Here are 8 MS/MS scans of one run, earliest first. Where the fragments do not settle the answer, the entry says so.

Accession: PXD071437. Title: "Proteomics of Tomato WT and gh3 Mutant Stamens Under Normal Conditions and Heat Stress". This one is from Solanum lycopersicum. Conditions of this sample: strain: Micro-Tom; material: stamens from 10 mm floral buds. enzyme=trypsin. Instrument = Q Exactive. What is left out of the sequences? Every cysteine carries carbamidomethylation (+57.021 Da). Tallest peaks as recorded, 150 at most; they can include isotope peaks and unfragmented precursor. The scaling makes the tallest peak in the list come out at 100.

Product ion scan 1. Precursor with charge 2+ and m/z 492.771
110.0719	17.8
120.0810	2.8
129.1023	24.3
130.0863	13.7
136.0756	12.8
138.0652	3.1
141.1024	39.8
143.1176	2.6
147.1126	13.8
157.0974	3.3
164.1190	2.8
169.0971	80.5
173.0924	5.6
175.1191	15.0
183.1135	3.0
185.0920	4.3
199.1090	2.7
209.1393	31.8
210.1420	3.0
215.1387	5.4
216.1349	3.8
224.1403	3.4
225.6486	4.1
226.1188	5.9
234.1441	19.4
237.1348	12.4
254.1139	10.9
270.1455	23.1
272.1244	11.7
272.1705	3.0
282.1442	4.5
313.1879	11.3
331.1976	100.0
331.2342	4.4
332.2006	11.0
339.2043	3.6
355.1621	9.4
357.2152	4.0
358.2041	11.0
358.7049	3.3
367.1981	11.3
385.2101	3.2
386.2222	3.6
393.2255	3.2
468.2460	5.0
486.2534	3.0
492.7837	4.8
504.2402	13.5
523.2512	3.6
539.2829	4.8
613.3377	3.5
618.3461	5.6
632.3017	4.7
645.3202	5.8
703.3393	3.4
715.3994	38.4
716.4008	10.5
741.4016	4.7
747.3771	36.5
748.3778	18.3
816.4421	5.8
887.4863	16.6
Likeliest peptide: PATPSSIPSK
Estimated probability: 99%
PTMs: none
Share of listed intensity explained: 65%
Bonds covered: 7 of 9
Observed mass: 983.527 Da
Peak annotations:
129.10  y1-H2O
130.09  y1-NH3
141.10  a2
147.11  y1
157.10  internal PS-CO
169.10  b2
173.09  internal AT
185.09  internal PS
199.11  internal TP
216.13  y2-H2O
234.14  y2
254.11  internal PSS-H2O
270.15  b3
272.12  internal PSS
313.19  y3-H2O
331.20  y3
332.20  y3 isotope
339.20  a4
358.20  y7 2+
358.70  y7 2+ isotope
367.20  b4
385.21  internal PSSI
523.25  b6-H2O
618.35  y6
715.40  y7
716.40  y7 isotope
816.44  y8
887.49  y9

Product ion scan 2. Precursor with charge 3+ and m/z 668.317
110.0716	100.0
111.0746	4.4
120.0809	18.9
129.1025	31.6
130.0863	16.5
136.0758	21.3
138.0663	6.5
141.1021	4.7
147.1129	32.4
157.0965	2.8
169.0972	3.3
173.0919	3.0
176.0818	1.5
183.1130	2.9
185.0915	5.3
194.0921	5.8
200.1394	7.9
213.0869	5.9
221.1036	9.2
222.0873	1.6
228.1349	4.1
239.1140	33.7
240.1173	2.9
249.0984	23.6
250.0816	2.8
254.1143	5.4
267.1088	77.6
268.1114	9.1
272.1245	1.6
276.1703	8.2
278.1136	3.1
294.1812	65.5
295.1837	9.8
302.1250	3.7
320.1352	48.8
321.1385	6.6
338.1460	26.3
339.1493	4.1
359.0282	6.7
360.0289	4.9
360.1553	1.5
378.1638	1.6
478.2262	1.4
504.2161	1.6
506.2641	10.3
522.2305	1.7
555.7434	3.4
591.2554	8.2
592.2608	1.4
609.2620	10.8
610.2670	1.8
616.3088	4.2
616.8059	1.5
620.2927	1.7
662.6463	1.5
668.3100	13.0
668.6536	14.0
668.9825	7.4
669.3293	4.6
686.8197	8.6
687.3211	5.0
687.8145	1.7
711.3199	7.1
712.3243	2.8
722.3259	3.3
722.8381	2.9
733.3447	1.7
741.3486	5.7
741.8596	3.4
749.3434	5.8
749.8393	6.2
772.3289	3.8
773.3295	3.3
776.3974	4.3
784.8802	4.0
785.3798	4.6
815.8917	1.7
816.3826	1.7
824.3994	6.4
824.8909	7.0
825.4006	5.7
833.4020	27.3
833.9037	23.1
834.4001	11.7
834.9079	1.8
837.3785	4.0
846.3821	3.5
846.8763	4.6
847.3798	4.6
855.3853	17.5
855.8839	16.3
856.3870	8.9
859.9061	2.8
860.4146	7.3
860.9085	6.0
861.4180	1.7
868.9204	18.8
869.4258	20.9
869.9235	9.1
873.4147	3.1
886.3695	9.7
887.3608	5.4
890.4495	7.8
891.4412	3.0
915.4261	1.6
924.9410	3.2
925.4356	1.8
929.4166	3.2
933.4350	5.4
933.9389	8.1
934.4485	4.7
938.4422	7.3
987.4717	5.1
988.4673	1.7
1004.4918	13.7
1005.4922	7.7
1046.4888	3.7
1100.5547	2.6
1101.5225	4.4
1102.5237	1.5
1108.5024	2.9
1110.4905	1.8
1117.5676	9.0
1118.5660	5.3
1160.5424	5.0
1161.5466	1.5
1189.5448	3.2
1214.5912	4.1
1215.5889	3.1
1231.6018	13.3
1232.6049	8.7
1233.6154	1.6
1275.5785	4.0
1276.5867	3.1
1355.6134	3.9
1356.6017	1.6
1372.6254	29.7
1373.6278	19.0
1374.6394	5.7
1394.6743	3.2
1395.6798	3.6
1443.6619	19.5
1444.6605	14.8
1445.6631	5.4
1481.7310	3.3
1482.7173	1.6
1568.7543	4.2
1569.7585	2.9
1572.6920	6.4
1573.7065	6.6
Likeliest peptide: HEAPSSYNLNNRNPDFK
Estimated probability: 99%
PTMs: none
Share of listed intensity explained: 76%
Bonds covered: 15 of 16
Observed mass: 2001.929 Da
Peptide ends: one end was not made by the enzyme
Peak annotations:
110.07  imm H
111.07  imm H isotope
120.08  imm F
129.10  y1-H2O
130.09  y1-NH3
136.08  imm Y
141.10  internal AP-CO
147.11  y1
157.10  internal PS-CO
169.10  internal AP
185.09  internal PS
200.14  internal NL-CO
213.09  internal PD
228.13  internal NL
239.11  a2
240.12  a2 isotope
249.10  b2-H2O
254.11  internal PSS-H2O
267.11  b2
268.11  b2 isotope
272.12  internal PSS
276.17  y2-H2O
278.11  internal YN
294.18  y2
295.18  y2 isotope
320.14  b3-H2O
321.14  b3-H2O isotope
338.15  b3
339.15  b3 isotope
360.16  internal PDF
478.23  internal SYNL
504.22  b5-H2O
506.26  y4
522.23  b5
591.26  b6-H2O
592.26  b6-H2O isotope
609.26  b6
610.27  b6 isotope
616.31  y10 2+
616.81  y10 2+ isotope
620.29  y5
741.35  y12 2+
749.34  b13 2+
749.84  b13 2+ isotope
772.33  b7
773.33  b7 isotope
776.40  y6
784.88  y13 2+
785.38  y13 2+ isotope
824.40  y14-H2O 2+
824.89  y14-NH3 2+
833.40  y14 2+
833.90  y14 2+ isotope
834.40  y14 2+ 2nd isotope
834.91  y14 2+ 3rd isotope
846.38  b15-H2O 2+
846.88  b15-NH3 2+
847.38  b15-NH3 2+ isotope
855.39  b15 2+
855.88  b15 2+ isotope
856.39  b15 2+ 2nd isotope
859.91  y15-H2O 2+
860.41  y15-NH3 2+
860.91  y15-NH3 2+ isotope
861.42  y15-NH3 2+ 2nd isotope
868.92  y15 2+
869.43  y15 2+ isotope
869.92  y15 2+ 2nd isotope
873.41  y7-NH3
886.37  b8
890.45  y7
924.94  y16-NH3 2+
925.44  y16-NH3 2+ isotope
933.44  y16 2+
933.94  y16 2+ isotope
934.45  y16 2+ 2nd isotope
987.47  y8-NH3
988.47  y8-NH3 isotope
1004.49  y8
1005.49  y8 isotope
1100.55  y9-NH3
1117.57  y9
1118.57  y9 isotope
1214.59  y10-NH3
1215.59  y10-NH3 isotope
1231.60  y10
1232.60  y10 isotope
1233.62  y10 2nd isotope
1394.67  y11
1395.68  y11 isotope
1481.73  y12
1568.75  y13
1569.76  y13 isotope

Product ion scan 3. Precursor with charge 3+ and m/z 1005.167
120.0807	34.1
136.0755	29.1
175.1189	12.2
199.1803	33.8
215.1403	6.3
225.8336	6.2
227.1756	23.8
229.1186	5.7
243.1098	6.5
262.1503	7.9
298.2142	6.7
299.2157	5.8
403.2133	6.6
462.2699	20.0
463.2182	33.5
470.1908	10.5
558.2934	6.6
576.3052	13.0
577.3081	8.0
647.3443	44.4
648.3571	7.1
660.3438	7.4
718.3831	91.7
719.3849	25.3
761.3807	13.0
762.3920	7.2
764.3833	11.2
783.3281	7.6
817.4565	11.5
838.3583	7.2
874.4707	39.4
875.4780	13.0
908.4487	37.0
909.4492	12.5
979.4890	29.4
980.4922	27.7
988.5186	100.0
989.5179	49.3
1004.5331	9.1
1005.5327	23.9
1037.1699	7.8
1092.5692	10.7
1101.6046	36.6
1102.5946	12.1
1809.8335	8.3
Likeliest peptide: LDSFLITNQISNYCNQINGVAGQSLSR selected as M+1
Estimated probability: 85%
PTMs: only the fixed ones
Share of listed intensity explained: 70%
Bonds covered: 12 of 26
Taxon: Solanum lycopersicum
Observed mass: 3012.479 Da (M+1 peak)
Peak annotations:
120.08  imm F
136.08  imm Y
175.12  y1
199.18  internal LI-CO
215.14  internal IT
227.18  internal LI
229.12  b2
243.11  internal NQ
262.15  y2
462.27  y4
463.22  b4
558.29  b5-H2O
576.31  b5
577.31  b5 isotope
647.34  y6
718.38  y7
719.38  y7 isotope
817.46  y8
874.47  y9
875.48  y9 isotope
988.52  y10
989.52  y10 isotope
1101.60  y11

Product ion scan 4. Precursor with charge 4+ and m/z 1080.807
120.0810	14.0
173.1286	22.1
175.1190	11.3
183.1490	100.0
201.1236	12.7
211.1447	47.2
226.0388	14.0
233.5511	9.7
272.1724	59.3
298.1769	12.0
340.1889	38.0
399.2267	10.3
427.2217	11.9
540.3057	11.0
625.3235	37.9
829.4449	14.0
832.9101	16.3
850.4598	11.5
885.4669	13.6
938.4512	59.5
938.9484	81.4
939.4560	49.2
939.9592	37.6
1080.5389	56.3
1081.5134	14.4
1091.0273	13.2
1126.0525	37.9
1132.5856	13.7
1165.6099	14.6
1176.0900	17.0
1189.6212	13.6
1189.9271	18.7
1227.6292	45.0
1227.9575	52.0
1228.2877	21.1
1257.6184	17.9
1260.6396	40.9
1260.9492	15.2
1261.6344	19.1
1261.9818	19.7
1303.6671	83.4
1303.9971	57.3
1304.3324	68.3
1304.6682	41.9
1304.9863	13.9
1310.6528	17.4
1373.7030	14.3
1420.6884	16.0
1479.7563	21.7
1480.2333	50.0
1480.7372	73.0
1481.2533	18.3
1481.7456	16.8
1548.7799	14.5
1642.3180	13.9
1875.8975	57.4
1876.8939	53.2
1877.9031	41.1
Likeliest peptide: ISPIEVDAVLVSHPEIAQAVAFGVPDDKYGEEINCAVIPR selected as M+2
Estimated probability: 65%
Close rivals: ISPIEVDAVLVSHPEIAQ(deam)AVAFGVPDDKYGEEINCAVIPR selected as M+1, probability 25%
Taxon: Solanum lycopersicum
Observed mass: 4319.199 Da (M+2 peak)
Peak annotations under the best match:
120.08  imm F
173.13  a2
175.12  y1
201.12  b2
272.17  y2
298.18  b3
340.19  internal PIE
399.23  internal DAVL
427.22  internal SPIE
540.31  b5
625.32  internal PIEVDA
829.44  y7
850.46  b16 2+
938.45  y16 2+
938.95  y16 2+ isotope
939.46  y16 2+ 2nd isotope
939.96  y16 2+ 3rd isotope
1257.62  y11
1420.69  y12
1479.76  y27 2+
1548.78  y13
1875.90  y16
1876.89  y16 isotope
1877.90  y16 2nd isotope

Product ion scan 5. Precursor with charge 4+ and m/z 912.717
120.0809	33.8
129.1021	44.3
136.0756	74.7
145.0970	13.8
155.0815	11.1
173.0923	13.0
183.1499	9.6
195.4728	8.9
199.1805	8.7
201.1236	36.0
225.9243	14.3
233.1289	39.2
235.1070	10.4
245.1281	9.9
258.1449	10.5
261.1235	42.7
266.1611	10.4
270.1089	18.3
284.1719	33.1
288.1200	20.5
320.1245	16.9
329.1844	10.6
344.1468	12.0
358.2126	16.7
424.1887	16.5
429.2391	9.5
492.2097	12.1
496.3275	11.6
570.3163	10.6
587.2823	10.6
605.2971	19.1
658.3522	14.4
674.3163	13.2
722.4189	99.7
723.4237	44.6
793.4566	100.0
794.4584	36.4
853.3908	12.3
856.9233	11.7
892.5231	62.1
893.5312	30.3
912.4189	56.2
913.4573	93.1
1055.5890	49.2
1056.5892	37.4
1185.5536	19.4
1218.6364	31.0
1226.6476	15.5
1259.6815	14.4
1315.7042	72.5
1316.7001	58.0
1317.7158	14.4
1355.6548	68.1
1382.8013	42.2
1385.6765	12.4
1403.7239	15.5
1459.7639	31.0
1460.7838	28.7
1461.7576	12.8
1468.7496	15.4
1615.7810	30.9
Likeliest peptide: ATDFGLSIFYKPGQYVSDVVGSPYYVAPEVLHK selected as M+1
Estimated probability: 90%
PTMs: none
Share of listed intensity explained: 67%
Bonds covered: 13 of 32
Taxon: Solanum lycopersicum
Observed mass: 3646.839 Da (M+1 peak)
Peak annotations:
120.08  imm F
129.10  y1-H2O
136.08  imm Y
145.10  a2
155.08  b2-H2O
173.09  b2
201.12  internal LS
233.13  internal PY-CO
258.14  internal GLS
261.12  internal PY
266.16  y2-H2O
270.11  b3-H2O
284.17  y2
288.12  b3
320.12  internal DFG
424.19  internal PYY
492.21  b5
496.33  y4
587.28  b6-H2O
605.30  b6
658.35  y11 2+
674.32  b7-H2O
722.42  y6
723.42  y6 isotope
793.46  y7
794.46  y7 isotope
892.52  y8
893.53  y8 isotope
1055.59  y9
1056.59  y9 isotope
1218.64  y10
1315.70  y11
1316.70  y11 isotope
1459.76  y13

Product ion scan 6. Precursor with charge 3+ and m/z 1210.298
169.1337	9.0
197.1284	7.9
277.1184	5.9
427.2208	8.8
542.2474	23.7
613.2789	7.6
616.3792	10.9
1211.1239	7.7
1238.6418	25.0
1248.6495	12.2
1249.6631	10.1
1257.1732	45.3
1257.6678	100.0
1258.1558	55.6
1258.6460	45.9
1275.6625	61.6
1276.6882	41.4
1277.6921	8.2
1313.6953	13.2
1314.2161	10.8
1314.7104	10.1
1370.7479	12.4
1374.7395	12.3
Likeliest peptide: EFPVTEDALLPVGTSISVNHFVPGQYVDVAGITR selected as M+1
Estimated probability: 60%
Observed mass: 3627.872 Da (M+1 peak)
Peak annotations:
169.13  internal PV-CO
197.13  internal PV
277.12  b2
427.22  internal PVTE
542.25  internal PVTED
613.28  internal PVTEDA
616.38  y6
1248.65  y24-NH3 2+
1257.17  y24 2+
1257.67  y12-H2O
1275.66  y12
1313.70  y25 2+
1374.74  y13

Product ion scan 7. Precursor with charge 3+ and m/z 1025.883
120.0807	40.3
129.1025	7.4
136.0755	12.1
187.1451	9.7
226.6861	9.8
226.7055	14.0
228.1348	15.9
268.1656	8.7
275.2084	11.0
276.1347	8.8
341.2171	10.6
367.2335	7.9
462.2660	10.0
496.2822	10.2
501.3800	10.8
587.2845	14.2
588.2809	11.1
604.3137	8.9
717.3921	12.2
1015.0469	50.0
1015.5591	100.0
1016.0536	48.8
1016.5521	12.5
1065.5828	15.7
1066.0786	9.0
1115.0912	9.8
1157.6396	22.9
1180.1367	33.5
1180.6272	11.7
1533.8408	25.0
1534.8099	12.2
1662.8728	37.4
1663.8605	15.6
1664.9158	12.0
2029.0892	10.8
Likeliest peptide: AGFTLNIIDTPGLVEGGYVNDQALDLIKK selected as M+1
Estimated probability: 90%
PTMs: none
Share of listed intensity explained: 51%
Bonds covered: 10 of 28
Taxon: Solanum lycopersicum
Observed mass: 3074.627 Da (M+1 peak)
Peak annotations:
120.08  imm F
129.10  y1-H2O
136.08  imm Y
228.13  internal LN
268.17  internal PGL
275.21  y2
276.13  b3
341.22  internal LNI
367.23  internal PGLV
501.38  y4
587.28  b6-NH3
604.31  b6
717.39  b7
1015.05  y19 2+
1065.58  y20 2+
1066.08  y20 2+ isotope
1157.64  y10
1533.84  y14
1662.87  y15
2029.09  y19

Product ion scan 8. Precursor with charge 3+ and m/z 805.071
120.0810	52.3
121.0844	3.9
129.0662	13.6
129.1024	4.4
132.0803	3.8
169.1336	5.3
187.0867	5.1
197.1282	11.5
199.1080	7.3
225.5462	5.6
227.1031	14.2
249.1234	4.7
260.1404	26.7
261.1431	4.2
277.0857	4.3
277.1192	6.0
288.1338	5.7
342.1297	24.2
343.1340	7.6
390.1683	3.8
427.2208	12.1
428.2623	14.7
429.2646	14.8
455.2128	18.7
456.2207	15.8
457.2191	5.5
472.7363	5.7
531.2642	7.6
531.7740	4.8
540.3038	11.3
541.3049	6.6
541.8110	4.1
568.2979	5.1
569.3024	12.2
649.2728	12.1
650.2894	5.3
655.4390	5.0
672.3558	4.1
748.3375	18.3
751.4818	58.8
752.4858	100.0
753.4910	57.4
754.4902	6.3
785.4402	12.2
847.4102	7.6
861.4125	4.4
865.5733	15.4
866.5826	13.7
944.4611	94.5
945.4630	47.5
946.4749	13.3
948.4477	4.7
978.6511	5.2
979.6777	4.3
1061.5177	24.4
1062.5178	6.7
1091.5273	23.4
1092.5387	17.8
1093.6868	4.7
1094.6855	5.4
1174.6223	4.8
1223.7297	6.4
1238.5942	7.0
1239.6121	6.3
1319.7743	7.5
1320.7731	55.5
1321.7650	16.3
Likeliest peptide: LSDKDIIEM(ox)IFFPVVNEACR selected as M+1
Estimated probability: 90%
PTMs: oxidation on M9
Share of listed intensity explained: 36%
Bonds covered: 9 of 19
Taxon: Solanum lycopersicum
Observed mass: 2412.191 Da (M+1 peak)
Peak annotations:
120.08  imm F
121.08  imm F isotope
390.17  internal IEM(ox)
427.22  b4-NH3
472.74  y8 2+
531.26  b9 2+
649.27  y5
672.36  b6
748.34  y6
785.44  b7
847.41  y7
944.46  y8
945.46  y8 isotope
946.47  y8 2nd isotope
1061.52  b9
1062.52  b9 isotope
1091.53  y9
1092.54  y9 isotope
1238.59  y10